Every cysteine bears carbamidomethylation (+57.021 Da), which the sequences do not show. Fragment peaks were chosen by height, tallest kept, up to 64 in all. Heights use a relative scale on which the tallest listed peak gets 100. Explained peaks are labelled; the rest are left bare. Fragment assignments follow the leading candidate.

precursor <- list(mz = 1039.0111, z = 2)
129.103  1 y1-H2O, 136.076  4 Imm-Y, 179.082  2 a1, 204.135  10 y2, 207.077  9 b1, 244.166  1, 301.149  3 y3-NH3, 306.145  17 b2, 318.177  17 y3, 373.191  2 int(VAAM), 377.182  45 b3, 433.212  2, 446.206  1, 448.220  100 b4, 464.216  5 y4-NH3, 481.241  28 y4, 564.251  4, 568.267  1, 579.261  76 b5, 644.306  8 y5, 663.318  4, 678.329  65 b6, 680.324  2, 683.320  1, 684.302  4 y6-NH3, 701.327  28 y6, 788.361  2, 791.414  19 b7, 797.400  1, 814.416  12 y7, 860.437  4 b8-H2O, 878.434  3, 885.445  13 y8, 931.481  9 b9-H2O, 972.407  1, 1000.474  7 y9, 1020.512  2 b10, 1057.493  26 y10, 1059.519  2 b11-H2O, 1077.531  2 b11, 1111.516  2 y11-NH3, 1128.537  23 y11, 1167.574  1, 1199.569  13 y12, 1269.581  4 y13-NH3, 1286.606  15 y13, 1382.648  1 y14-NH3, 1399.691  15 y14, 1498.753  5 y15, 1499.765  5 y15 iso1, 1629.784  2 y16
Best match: (carb)-YVAAMVLSAAGDALGYYNGK - high
Error: +4.3 ppm; Bonds covered: 18 of 19; Protein's organism: Homo sapiens; Observed mass: 2076.008 Da; Order taken from the database: G19-K20

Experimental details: The sample is from Homo sapiens. Peptides were generated by digestion with trypsin. For these spectra the fragmentation method was HCD.